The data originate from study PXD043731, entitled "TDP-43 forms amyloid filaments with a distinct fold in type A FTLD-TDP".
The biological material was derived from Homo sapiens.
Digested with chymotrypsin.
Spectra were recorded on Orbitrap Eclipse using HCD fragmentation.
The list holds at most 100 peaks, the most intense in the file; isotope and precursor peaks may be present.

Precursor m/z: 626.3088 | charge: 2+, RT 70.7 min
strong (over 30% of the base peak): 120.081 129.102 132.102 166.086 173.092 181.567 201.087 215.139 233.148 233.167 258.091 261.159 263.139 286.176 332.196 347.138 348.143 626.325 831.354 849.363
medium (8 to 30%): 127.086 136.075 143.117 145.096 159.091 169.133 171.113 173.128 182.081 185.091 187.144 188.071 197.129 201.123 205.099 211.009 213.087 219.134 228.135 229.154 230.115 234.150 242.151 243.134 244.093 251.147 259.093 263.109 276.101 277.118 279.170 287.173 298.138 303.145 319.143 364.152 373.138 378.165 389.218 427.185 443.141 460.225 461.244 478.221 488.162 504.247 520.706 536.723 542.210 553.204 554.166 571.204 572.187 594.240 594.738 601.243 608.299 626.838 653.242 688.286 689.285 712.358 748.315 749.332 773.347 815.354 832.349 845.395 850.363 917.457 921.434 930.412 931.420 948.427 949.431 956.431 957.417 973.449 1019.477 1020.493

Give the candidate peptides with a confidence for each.
FLQDEDTVATL
Confidence: high
Runners-up: none found

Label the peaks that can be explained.
mz,ion
120.081,imm F
132.102,y1
215.139,y2-H2O
233.148,y2
233.167,a2
234.150,y2 isotope
261.159,b2
286.176,y3-H2O
373.138,int(QDE)
389.218,b3
488.162,int(QDED)
504.247,b4
748.315,b6
831.354,b7-H2O
845.395,y8-H2O
849.363,b7
850.363,b7 isotope
930.412,b8-H2O
931.420,b8-H2O isotope
948.427,b8
949.431,b8 isotope
973.449,y9-H2O
1019.477,b9

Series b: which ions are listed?
b2, b3, b4, b6, b7, b8 and b9.

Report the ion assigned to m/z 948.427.
The ion observed at m/z 948.427 is b8. It represents the first 8 residues (FLQDEDTV), charge 1+.

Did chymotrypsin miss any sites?
missed=2; after F1 and L2.

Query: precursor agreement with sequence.
We calculate m/z 626.3088, so the error is 0.0 ppm.